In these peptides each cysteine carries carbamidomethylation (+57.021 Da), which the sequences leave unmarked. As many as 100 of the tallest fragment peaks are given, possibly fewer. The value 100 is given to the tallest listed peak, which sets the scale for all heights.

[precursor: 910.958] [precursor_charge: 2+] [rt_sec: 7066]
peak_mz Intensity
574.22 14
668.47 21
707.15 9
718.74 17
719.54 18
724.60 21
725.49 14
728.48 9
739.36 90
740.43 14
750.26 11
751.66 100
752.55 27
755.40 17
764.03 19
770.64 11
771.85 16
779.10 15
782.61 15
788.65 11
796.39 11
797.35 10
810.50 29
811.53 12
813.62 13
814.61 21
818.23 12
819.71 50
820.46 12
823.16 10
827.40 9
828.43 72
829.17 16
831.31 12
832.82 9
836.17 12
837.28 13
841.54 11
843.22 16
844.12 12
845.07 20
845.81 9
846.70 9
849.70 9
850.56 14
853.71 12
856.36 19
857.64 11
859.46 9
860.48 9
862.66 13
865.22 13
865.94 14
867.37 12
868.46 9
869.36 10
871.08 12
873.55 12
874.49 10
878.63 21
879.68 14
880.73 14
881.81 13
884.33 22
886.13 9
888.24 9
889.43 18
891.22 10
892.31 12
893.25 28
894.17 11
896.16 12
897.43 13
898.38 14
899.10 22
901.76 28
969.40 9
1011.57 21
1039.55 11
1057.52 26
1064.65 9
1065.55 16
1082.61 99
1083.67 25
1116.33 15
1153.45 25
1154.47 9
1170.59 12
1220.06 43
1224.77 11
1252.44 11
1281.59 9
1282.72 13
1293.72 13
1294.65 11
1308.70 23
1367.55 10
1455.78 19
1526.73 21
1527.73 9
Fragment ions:
- 1082.61: b10
- 739.36: y6
- 828.43: b15(2+)
- 810.50: y7
- 1083.67: b10 isotope
- 1153.45: y10
- 1308.70: b12
- 1526.73: b14
- 1011.57: b9
- 668.47: b6
- 1455.78: b13
- 1065.55: b10-17
- 782.61: b7
- 740.43: y6 isotope
- 897.43: b8
- 811.53: y7 isotope
- 1039.55: y9
- 1367.55: y12
- 1527.73: b14 isotope
- 1064.65: b10-18
- 1154.47: y10 isotope
Possible sequences:
1) IKVLDVNDNAPEFAEF (confidence 99%)
Modified residues: none | Elemental formula: C83H125N19O27 | Calculated mass: 1819.8992 Da | Explained intensity: 31% | Bond coverage: 10 of 15 | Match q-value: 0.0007 | Protein match: Cadherin-6 (CDH6, P55285) | Neutral mass: 1819.901 Da | Order taken from the database: I1-L4, D5-V6, P11-E12

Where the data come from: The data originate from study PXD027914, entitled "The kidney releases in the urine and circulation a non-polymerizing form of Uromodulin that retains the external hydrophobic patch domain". Material from Homo sapiens was analysed. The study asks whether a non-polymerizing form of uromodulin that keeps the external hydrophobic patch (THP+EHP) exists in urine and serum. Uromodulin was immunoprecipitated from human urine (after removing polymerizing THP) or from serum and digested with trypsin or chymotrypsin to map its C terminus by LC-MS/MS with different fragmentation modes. Sample conditions: method: Orbitrap Fusion Lumos, chymotrypsin digest, CID. The digest was prepared with chymotrypsin. Fragment ions were generated by CID. Fragment tolerance: 0.5 m/z.